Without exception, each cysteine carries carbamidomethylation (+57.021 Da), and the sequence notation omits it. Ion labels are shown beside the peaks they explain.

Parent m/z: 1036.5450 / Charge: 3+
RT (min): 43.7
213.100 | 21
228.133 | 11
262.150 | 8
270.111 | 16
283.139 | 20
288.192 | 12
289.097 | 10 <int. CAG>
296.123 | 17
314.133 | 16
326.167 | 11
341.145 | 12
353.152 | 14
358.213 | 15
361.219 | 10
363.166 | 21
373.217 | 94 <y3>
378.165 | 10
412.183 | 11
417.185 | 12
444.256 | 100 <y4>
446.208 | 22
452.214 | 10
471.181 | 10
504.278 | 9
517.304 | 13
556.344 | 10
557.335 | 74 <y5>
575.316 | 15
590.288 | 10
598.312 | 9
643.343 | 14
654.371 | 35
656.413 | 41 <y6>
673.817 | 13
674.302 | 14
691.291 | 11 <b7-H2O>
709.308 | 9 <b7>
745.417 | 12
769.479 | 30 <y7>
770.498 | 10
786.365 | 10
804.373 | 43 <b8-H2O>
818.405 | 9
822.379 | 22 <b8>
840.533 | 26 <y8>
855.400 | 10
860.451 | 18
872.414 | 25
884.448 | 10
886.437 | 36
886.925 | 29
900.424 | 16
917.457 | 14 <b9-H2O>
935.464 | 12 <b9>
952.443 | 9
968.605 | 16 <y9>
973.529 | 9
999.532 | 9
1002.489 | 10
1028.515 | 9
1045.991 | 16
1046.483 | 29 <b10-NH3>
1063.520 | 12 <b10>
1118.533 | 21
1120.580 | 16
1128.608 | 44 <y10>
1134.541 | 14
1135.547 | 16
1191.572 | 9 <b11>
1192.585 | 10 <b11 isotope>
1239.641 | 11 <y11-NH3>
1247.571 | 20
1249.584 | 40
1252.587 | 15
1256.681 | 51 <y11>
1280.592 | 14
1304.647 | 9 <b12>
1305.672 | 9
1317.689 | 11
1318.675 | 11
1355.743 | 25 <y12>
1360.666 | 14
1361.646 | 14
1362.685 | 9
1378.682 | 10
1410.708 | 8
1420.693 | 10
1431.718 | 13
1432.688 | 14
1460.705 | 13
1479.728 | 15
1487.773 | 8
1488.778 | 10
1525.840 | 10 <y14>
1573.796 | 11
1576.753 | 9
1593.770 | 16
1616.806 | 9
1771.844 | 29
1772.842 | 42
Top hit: TATFCAGILQQLDYGLVQCQALVLAPTR
Match probability: 0.90
Modified residues: only the fixed ones; Molecular formula: C137H223N37O41S2; Calculated monoisotopic mass: 3106.5944 Da; Error: +6.0 ppm; Bonds covered: 17 of 27; Precursor neutral mass: 3106.613 Da

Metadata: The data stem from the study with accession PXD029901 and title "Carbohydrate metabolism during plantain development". Species of origin: Musa AAB Group. Fruit pulp proteomes of two plantain banana cultivars were followed from bunch emergence to maturity to study starch and sugar synthesis and breakdown. Five plants per cultivar were sampled repeatedly, one fruit per plant, at successive weeks after bunch emergence (6 to 12 weeks analysed by proteomics), combined with metabolite quantification and flux modelling. Experimental condition: material: fruit pulp; extract: phenol extraction, ammonium acetate precipitation, tryptic digest. Cleaved with trypsin. The peptides were measured on Q Exactive.